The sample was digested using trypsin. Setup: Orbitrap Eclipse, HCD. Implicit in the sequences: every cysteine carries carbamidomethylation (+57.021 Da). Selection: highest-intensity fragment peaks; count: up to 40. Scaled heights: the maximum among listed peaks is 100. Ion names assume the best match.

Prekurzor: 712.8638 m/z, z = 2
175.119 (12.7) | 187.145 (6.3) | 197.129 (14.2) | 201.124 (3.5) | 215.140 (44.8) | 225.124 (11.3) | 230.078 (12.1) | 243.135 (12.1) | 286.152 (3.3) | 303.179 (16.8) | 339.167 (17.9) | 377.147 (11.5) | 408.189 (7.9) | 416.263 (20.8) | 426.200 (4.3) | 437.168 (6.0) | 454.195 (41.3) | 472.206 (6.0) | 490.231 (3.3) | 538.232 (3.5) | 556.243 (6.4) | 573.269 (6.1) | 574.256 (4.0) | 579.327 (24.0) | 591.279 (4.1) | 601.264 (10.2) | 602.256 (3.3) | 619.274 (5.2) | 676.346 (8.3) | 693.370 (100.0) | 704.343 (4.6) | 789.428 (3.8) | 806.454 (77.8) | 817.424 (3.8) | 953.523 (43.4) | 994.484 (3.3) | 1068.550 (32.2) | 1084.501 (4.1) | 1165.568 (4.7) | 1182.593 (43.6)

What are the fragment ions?
693.370 y5
806.454 y6
215.140 a2
1182.593 y9
953.523 y7
454.195 b4-H2O
1068.550 y8
579.327 y4
416.263 y3
339.167 b3-H2O
303.179 y2
175.119 y1
230.078 int. ND
243.135 b2
377.147 int. NDF
225.124 b2-H2O
601.264 b5-H2O
676.346 y5-NH3
472.206 b4
619.274 b5
1165.568 y9-NH3
591.279 a5
789.428 y6-NH3
286.152 y2-NH3
490.231 int. LNDF

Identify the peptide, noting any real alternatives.
ELNDFINYLQR
Assignment confidence: very strong
Lower-ranked matches: none close

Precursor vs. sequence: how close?
Using the theoretical m/z of 712.8621, one obtains an error of +2.4 ppm.

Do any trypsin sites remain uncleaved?
No missed cleavages.

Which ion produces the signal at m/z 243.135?
m/z 243.135 is b2: the first 2 residues (EL), charge 1+.